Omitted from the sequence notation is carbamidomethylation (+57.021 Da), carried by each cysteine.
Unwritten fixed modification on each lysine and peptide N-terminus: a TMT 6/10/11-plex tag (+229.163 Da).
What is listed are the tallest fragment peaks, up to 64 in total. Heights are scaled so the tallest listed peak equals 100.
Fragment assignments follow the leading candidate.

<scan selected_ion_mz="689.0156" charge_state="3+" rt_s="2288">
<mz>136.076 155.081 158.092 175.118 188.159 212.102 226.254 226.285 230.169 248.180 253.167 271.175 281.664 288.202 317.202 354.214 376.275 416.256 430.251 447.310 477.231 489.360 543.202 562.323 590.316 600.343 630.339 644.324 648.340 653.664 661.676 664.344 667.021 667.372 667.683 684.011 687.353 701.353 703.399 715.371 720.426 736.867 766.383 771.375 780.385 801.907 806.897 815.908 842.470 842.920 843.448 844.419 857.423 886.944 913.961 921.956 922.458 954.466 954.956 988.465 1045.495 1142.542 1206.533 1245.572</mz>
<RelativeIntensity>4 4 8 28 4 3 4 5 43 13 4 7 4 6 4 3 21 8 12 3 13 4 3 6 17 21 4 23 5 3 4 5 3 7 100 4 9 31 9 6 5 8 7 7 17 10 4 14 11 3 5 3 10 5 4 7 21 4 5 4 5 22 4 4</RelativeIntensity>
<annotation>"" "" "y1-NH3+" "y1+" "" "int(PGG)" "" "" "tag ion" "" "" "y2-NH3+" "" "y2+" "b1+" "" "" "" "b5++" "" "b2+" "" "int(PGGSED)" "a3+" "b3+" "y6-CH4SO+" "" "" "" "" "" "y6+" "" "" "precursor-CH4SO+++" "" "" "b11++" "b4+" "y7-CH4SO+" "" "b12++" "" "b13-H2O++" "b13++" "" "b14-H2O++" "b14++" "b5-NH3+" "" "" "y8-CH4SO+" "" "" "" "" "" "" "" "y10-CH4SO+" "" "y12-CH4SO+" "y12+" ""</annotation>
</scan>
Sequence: SCILRPGGSEDASAM(ox)LR [0.99]
Modifications: oxidation on M15; Formula: C81[13C]4H146N25[15N]O29S2; Monoisotopic mass: 2064.0295 Da; Precursor mass error: -2.2 ppm; Explained intensity: 64%; Backbone bonds with an ion: 11 of 16; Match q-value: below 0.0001; Protein: Thimet oligopeptidase (THOP1, P52888); Residues whose order the peaks leave open: P6-D11

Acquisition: Derived from Homo sapiens. Recorded for this sample: strain: SaOS-2; material: osteosarcoma cells; tmt mix: MST4 overexpression and empty vector control, three replicates each. For digestion, trypsin was used. The instrument in this experiment was Orbitrap Fusion; ions were fragmented by HCD.